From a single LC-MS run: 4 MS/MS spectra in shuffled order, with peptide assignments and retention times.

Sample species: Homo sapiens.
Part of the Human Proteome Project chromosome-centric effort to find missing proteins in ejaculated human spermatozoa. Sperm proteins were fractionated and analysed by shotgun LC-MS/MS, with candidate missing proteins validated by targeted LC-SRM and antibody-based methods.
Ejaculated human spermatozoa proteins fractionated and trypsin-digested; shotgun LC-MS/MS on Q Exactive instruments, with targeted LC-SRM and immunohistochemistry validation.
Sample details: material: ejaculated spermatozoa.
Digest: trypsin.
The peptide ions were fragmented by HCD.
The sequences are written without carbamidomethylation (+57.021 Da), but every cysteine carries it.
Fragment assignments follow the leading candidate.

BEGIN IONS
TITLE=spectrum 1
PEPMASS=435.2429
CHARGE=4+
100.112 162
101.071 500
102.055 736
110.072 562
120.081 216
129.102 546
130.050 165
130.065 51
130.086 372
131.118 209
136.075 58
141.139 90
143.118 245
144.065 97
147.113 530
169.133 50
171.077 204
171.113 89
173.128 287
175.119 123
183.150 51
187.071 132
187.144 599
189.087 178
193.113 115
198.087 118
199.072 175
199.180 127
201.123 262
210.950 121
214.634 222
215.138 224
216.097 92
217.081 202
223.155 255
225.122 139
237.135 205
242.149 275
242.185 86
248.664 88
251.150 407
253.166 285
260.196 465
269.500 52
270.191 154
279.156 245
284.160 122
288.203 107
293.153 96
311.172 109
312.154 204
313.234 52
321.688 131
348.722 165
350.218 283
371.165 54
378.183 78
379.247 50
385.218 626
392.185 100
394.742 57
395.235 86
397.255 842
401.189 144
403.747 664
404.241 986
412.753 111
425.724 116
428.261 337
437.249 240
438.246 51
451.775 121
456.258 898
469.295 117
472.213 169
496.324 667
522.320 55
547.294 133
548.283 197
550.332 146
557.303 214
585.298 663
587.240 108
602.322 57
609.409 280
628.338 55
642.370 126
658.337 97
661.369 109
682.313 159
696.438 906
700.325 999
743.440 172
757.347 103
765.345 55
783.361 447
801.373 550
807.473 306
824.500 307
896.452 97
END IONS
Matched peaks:
  147.113 y1 +K
  260.196 y2 +I
  397.255 y3 +H
  496.324 y4 +V
  248.664 y4(2+)
  609.409 y5 +L
  696.438 y6 +S
  348.722 y6(2+)
  824.500 y7 +Q
  412.753 y7(2+)
  469.295 y8(2+) +L
  270.191 b2 +LR
  385.218 b3 +D
  193.113 b3(2+)
  456.258 b4 +A
  585.298 b5 +E
  293.153 b5(2+)
  700.325 b6 +D
  801.373 b7 +T
  401.189 b7(2+)
  129.102 y1-H2O
  130.086 y1-NH3
  242.185 y2-H2O
  379.247 y3-H2O
  807.473 y7-NH3
  403.747 y7-H2O(2+)
  404.241 y7-NH3(2+)
  253.166 b2-NH3
  438.246 b4-H2O
  682.313 b6-H2O
  783.361 b7-H2O
  392.185 b7-H2O(2+)
  896.452 b8-H2O
  428.261 a4
  557.303 a5
  173.128 internal SL-CO
  187.071 internal DA
  187.144 internal TL-CO
  189.087 internal DT-CO
  198.087 internal QS-H2O
  199.072 internal DT-H2O
  201.123 internal SL
  215.138 internal TL
  216.097 internal QS
  217.081 internal DT
  223.155 internal HI-CO
  237.135 internal VH
  242.149 internal LQ
  251.150 internal HI
  350.218 internal LVH
  437.249 internal SLVH
  472.213 internal RDAE
  101.071 imm Q
  102.055 imm E
  110.072 imm H
Sequences that fit:
#1 LRDAEDTLQSLVHIK [99%]
RT (min): 60.2

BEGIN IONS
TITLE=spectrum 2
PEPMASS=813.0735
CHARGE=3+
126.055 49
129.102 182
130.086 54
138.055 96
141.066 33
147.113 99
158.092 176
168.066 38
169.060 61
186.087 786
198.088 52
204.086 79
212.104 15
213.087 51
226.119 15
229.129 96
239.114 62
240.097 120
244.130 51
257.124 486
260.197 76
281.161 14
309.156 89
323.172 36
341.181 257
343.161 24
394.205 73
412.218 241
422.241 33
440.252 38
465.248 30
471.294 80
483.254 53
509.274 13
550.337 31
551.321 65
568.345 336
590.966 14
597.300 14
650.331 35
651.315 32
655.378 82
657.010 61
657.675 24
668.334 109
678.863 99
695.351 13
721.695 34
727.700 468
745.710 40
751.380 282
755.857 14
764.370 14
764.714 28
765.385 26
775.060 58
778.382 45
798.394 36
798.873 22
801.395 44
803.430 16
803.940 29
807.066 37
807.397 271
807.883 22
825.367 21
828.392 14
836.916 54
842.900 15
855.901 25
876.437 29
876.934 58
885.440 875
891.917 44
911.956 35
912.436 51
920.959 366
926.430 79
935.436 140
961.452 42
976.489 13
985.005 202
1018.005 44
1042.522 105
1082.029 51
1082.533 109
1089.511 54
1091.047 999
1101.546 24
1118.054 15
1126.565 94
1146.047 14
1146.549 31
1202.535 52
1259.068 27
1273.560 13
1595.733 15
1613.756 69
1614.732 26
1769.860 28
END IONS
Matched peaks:
  147.113 y1 +K
  260.197 y2 +L
  471.294 y4 +PN
  568.345 y5 +P
  655.378 y6 +S
  1101.546 y11
  678.863 y13(2+) +RV
  836.916 y17(2+)
  1769.860 y18 +P
  885.440 y18(2+)
  920.959 y19(2+) +A
  985.005 y20(2+) +K
  1042.522 y21(2+) +D
  1091.047 y22(2+) +P
  727.700 y22(3+)
  1126.565 y23(2+) +A
  751.380 y23(3+)
  775.060 y24(3+) +A
  186.087 b2 +NA
  257.124 b3 +A
  597.300 b6 +PDK
  668.334 b7 +A
  765.385 b8 +P
  891.917 b19(2+)
  935.436 b20(2+) +S
  1089.511 b23(2+) +PPN
  1146.047 b24(2+) +L
  129.102 y1-H2O
  130.086 y1-NH3
  551.321 y5-NH3
  876.437 y18-H2O(2+)
  876.934 y18-NH3(2+)
  911.956 y19-H2O(2+)
  976.489 y20-NH3(2+)
  1082.533 y22-NH3(2+)
  1118.054 y23-NH3(2+)
  169.060 b2-NH3
  239.114 b3-H2O
  240.097 b3-NH3
  650.331 b7-H2O
  651.315 b7-NH3
  926.430 b20-H2O(2+)
  158.092 a2
  229.129 a3
  807.066 precursor-H2O(3+)
  807.397 precursor-NH3(3+)
  212.104 internal PN
  213.087 internal PD
  226.119 internal APG
  244.130 internal DK
  309.156 internal PPN
  341.181 internal PDK
  412.218 internal APDK
  422.241 internal PPNL
  509.274 internal PDKAP
  1146.549 b24(2+)+i
Sequences that fit:
#1 NAAPDKAPGSGDRVSGSSQSPPNLK [99%]
RT (min): 20.6

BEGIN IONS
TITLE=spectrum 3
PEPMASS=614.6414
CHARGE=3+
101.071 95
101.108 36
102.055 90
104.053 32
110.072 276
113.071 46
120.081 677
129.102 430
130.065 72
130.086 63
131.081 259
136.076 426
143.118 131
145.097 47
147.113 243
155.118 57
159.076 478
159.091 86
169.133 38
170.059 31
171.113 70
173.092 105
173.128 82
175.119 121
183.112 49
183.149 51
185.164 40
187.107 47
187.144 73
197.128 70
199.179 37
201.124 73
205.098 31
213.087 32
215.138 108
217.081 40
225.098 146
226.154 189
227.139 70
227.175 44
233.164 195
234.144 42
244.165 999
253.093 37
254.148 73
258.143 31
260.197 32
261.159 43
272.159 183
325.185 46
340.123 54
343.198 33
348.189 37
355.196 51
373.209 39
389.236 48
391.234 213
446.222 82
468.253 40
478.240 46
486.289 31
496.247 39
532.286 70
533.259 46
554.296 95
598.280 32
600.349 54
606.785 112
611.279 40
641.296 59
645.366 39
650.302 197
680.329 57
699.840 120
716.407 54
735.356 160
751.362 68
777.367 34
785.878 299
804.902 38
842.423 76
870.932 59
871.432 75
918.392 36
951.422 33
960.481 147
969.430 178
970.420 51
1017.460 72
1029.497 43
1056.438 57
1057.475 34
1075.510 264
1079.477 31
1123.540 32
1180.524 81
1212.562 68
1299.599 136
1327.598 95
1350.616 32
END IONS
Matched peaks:
  147.113 y1 +K
  244.165 y2 +P
  391.234 y3 +F
  554.296 y4 +Y
  960.481 y8
  1075.510 y9 +N[+0.9840]
  1212.562 y10 +H
  606.785 y10(2+)
  1299.599 y11 +S
  650.302 y11(2+)
  699.840 y12(2+) +V
  735.356 y13(2+) +A
  785.878 y14(2+) +T
  842.423 y15(2+) +L
  870.932 y16(2+) +G
  159.076 b2 +TG
  272.159 b3 +L
  373.209 b4 +T
  129.102 y1-H2O
  130.086 y1-NH3
  226.154 y2-H2O
  227.139 y2-NH3
  641.296 y11-H2O(2+)
  777.367 y14-NH3(2+)
  254.148 b3-H2O
  355.196 b4-H2O
  131.081 a2
  143.118 internal GL-CO
  145.097 internal TA-CO
  171.113 internal GL
  173.092 internal TA
  187.107 internal VS
  187.144 internal LT-CO
  197.128 internal LT-H2O
  215.138 internal LT
  225.098 internal SH
  253.093 internal HN[+0.9840]
  258.143 internal AVS
  340.123 internal SHN[+0.9840]
  343.198 internal GLTA
  101.108 imm K
  110.072 imm H
  120.081 imm F
  136.076 imm Y
  871.432 y16(2+)+i
Sequences that fit:
#1 TGLTAVSHN[+0.9840]GSYVYFPK [99%]
RT (min): 57.1

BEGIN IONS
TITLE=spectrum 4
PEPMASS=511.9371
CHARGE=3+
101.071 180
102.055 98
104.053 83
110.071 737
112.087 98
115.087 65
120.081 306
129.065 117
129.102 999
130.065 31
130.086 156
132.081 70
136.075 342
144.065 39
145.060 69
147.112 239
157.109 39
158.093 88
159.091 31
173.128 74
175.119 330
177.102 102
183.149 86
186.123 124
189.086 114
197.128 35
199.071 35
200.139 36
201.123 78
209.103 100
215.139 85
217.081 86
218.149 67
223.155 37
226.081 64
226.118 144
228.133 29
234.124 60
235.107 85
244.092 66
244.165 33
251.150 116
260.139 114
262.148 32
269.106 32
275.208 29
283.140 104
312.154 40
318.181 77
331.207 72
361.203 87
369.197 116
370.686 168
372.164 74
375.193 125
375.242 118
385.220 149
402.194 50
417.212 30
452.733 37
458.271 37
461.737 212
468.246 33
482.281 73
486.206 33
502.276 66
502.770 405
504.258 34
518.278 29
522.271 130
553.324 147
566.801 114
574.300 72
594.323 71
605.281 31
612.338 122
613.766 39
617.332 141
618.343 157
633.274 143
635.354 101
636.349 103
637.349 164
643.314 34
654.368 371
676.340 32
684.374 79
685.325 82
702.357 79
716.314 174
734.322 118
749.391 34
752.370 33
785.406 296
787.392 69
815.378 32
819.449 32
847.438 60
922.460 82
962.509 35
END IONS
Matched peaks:
  175.119 y1 +R
  369.197 y3 +HG
  482.281 y4 +L
  553.324 y5 +A
  654.368 y6 +T
  785.406 y7 +M
  922.460 y8 +H
  461.737 y8(2+)
  518.278 y9(2+) +L
  566.801 y10(2+) +P
  617.332 y11(2+) +T
  402.194 b4
  612.338 b6 +PL
  749.391 b7 +H
  157.109 y1-H2O
  158.093 y1-NH3
  636.349 y6-H2O
  637.349 y6-NH3
  452.733 y8-H2O(2+)
  283.140 b3-H2O
  594.323 b6-H2O
  574.300 b11-H2O(2+)
  643.314 b12-NH3(2+)
  145.060 a2
  417.212 internal MTAL
  104.053 imm M
  110.071 imm H
  112.087 imm R-NH3
Sequences that fit:
#1 DGKTPLHMTALHGR [99%]
RT (min): 23.1